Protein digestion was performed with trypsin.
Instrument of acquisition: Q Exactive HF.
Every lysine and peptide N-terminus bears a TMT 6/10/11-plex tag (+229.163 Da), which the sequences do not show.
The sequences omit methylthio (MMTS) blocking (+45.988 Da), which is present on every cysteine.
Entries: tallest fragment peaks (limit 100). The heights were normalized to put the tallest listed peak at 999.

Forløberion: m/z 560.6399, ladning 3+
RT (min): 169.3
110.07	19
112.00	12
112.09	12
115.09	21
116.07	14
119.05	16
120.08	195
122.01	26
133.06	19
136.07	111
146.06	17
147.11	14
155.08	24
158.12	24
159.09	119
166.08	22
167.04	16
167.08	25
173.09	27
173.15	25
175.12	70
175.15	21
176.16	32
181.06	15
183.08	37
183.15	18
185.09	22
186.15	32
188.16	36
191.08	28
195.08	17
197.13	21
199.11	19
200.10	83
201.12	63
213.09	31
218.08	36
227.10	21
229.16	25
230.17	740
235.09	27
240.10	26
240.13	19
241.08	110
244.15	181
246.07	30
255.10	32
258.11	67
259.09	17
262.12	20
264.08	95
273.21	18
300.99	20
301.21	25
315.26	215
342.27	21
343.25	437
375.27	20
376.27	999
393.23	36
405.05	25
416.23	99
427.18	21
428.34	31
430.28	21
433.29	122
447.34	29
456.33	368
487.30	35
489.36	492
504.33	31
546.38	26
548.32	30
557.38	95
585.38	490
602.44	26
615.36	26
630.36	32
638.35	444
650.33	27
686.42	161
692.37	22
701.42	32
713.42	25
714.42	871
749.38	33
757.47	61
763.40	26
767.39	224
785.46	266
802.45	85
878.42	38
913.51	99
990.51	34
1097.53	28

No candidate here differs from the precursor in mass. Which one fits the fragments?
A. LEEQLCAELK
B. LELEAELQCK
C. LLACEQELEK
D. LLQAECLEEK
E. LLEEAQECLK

E. Tally of matched b and y ions: 3 for A, 5 for B, 3 for C, 3 for D and 10 for E.

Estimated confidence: 99%
Explained peaks:
200.10 → AQ internal
230.17 → tag ion
240.10 → QE-H2O internal
241.08 → EE-H2O internal
258.11 → QE internal
259.09 → EE internal
315.26 → a1
343.25 → b1
376.27 → y1
428.34 → a2
456.33 → b2
489.36 → y2
557.38 → a3
585.38 → b3
638.35 → y3
686.42 → a4
714.42 → b4
749.38 → y4-H2O
757.47 → a5
767.39 → y4
785.46 → b5
878.42 → y5-NH3
913.51 → b6